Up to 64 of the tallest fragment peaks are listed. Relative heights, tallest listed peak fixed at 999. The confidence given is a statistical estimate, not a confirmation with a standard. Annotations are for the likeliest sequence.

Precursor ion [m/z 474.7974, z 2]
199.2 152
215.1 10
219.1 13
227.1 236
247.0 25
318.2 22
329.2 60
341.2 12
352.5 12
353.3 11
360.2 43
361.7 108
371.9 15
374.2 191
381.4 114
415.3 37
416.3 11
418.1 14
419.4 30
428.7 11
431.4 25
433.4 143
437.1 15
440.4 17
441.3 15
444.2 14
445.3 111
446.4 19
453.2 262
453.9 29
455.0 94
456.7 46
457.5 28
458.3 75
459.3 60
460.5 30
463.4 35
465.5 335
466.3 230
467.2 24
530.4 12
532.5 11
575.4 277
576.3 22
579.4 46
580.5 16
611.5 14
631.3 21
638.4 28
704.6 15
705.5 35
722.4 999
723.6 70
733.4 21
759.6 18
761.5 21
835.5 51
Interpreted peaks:
- y6, 722.4
- parent-H2O++, 465.5
- y5, 575.4
- b2, 227.1
- b3, 374.2
- a2, 199.2
- a4, 445.3
- y6++, 361.7
- y4-H2O, 458.3
- y6 iso1, 723.6
- y7, 835.5
- y3, 419.4
- y5 iso1, 576.3
- y2, 318.2
- b6, 631.3
- b5, 530.4
Candidates:
1. ILFVGTK[Carbamyl]K (75%)
2. ILFVGTKK[Carbamyl] (15%)
The doubt is over which residue is modified.
Protein's organism: Bacillus subtilis
Neutral mass: 947.580 Da

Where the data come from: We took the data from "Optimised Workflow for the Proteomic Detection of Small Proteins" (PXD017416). Sample origin: Bacillus subtilis subsp. subtilis str. 168. Conditions of this sample: strain: 168 trp+; material: cells; extract: Lys-C digest; method: LTQ Orbitrap Elite, CID. The data were collected using CID fragmentation. Fragments were measured at unit resolution, so match them within 0.5 m/z.